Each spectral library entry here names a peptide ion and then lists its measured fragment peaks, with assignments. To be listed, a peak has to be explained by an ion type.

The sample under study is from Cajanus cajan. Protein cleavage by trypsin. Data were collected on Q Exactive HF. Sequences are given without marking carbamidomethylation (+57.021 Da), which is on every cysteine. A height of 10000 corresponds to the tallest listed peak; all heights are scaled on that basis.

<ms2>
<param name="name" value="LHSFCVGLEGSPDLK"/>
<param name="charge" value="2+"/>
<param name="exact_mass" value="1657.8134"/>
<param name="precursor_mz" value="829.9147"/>
<mzs>251.150 472.275 1408.676 260.196 915.475 338.182 223.155 616.328 213.086 320.171 147.112 1174.573 1321.643 225.098 773.372 1014.542 745.367 1390.669 744.348 326.171 130.086 914.457 242.185 858.455 454.263 300.155 467.241 1169.533 1399.631</mzs>
<intensities>10000 5186 3801 3628 3013 2734 2612 2313 1804 1748 1722 1464 1455 1277 1177 1080 1040 1019 1006 814 515 467 461 459 433 422 394 392 344</intensities>
<annotation>"b2" "y4" "y13" "y2" "y9" "b3" "a2" "y6" "int(PD)" "b3-H2O" "y1" "y11" "y12" "int(HS)" "y14++" "y10" "y7" "y13-H2O" "b6" "int(PDL)" "y1-NH3" "b8" "y2-H2O" "y8" "y4-H2O" "int(GLE)" "b4-H2O" "b11-H2O" "b13"</annotation>
</ms2>
Conf.: firm

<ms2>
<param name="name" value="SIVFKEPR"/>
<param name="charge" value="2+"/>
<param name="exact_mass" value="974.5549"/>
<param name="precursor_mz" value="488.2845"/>
<mzs>173.129 272.171 676.378 775.446 201.123 529.309 175.119 338.692 219.149 255.145 401.214 300.192 388.226 276.170 504.281 659.354 704.395 405.214 758.420 254.161 265.158 247.145 256.645 158.092 383.205</mzs>
<intensities>10000 7568 7510 7114 4534 3979 1285 1144 1124 965 894 869 748 693 602 430 364 340 329 273 269 257 251 249 247</intensities>
<annotation>"a2" "y2" "y5" "y6" "b2" "y4" "y1" "y5++" "int(VF-CO)" "y2-NH3" "y3" "b3" "y6++" "int(FK)" "int(VFKE)" "y5-NH3" "b6" "int(FKE)" "y6-NH3" "y2-H2O" "y4++" "int(VF)" "y4-NH3++" "y1-NH3" "y3-H2O"</annotation>
</ms2>
Conf.: firm

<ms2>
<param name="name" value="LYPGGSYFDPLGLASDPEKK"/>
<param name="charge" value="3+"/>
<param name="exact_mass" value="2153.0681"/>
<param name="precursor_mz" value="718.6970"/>
<mzs>501.303 136.076 944.504 249.160 774.399 1154.641 703.361 275.207 355.197 462.198 609.269 227.103 887.483 299.135 577.824 268.165 1269.666 212.102 1057.587 155.081 939.468 277.155 1416.741 616.328 926.493</mzs>
<intensities>10000 8266 8102 5431 5372 5018 2840 2685 2482 1900 1687 1588 1365 1240 1191 1173 1122 1108 955 917 889 810 676 629 603</intensities>
<annotation>"y4" "imm Y" "y9" "a2" "y7" "y11" "y6" "y2" "int(PEK)" "int(PGGSY)" "int(PGGSYF)" "int(PE)" "y8" "int(PGGS)" "y11++" "int(PLG)" "y12" "int(PGG)" "y10" "int(PG)" "y18++" "b2" "y13" "y5" "y9-H2O"</annotation>
</ms2>
Conf.: firm